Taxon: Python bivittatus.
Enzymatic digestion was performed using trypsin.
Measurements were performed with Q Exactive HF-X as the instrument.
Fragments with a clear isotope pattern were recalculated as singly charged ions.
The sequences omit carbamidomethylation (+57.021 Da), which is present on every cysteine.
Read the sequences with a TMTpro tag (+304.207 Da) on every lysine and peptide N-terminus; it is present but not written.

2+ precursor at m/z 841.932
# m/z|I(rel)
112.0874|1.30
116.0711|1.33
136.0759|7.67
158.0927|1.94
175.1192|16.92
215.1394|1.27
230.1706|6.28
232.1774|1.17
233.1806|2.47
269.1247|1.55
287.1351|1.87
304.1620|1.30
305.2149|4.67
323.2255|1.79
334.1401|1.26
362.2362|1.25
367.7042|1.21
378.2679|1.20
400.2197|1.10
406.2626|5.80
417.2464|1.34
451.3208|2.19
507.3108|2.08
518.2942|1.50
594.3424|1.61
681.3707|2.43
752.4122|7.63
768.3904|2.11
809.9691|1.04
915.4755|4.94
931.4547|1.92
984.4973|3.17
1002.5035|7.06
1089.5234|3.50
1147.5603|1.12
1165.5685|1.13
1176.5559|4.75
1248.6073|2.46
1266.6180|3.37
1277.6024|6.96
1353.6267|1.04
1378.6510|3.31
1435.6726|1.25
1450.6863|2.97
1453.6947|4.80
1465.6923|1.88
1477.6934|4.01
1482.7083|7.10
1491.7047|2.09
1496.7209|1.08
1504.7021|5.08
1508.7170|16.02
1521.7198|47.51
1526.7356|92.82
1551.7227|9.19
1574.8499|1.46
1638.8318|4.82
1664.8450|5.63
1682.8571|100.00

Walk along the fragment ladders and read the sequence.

The neutral mass of the precursor (m/z 841.932, 2+) is 1681.849 Da.

Reading from the C-terminal end, the y series starts at water plus a proton (19.018):
y1 175.1192: +156.1014 = R
y2 304.1620: +129.0428 = E
y3 417.2464: +113.0844 = L/I
y4 518.2942: +101.0478 = T
y6 768.3904: +250.0962 = maybe S + Y; order not shown
y7 931.4547: +163.0643 = Y
y9 1089.5234: +158.0687 = maybe A + S, or G + T; order not shown
y10 1176.5559: +87.0325 = S
y11 1277.6024: +101.0465 = T
Gap from the last y ion to MH+: 405.25 = T with the terminal +304.21

Reading the b ions from the N-terminus, with a proton (1.007) as the start:
b1 406.2626: +405.2553 = T with the terminal +304.21
b2 507.3108: +101.0482 = T
b3 594.3424: +87.0316 = S
b4 681.3707: +87.0283 = S
b5 752.4122: +71.0415 = A
b6 915.4755: +163.0633 = Y
b7 1002.5035: +87.0280 = S
b8 1165.5685: +163.0650 = Y
b9 1266.6180: +101.0495 = T
Whole peptide (MH+, less water) minus the last b ion: 398.23 = a stretch of undetermined residues

Record: peptide TTSSAYSYTLER, matched; mass 1681.848 Da, calculated. The masses do not tell L from I, so that choice is not read from the ladders.

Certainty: 99%
Explained peaks:
m/z 112.09: immonium R-NH3
m/z 136.08: immonium Y
m/z 158.09: y1-NH3+
m/z 175.12: y1+
m/z 287.14: y2-NH3+
m/z 304.16: y2+
m/z 305.21: whole tag
m/z 378.27: a1+
m/z 400.22: y3-NH3+
m/z 406.26: b1+
m/z 417.25: y3+
m/z 507.31: b2+
m/z 518.29: y4+
m/z 594.34: b3+
m/z 681.37: b4+
m/z 752.41: b5+
m/z 768.39: y6+
m/z 915.48: b6+
m/z 931.45: y7+
m/z 984.50: b7-H2O+
m/z 1002.50: b7+
m/z 1089.52: y9+
m/z 1147.56: b8-H2O+
m/z 1165.57: b8+
m/z 1176.56: y10+
m/z 1248.61: b9-H2O+
m/z 1266.62: b9+
m/z 1277.60: y11+
m/z 1682.86: precursor+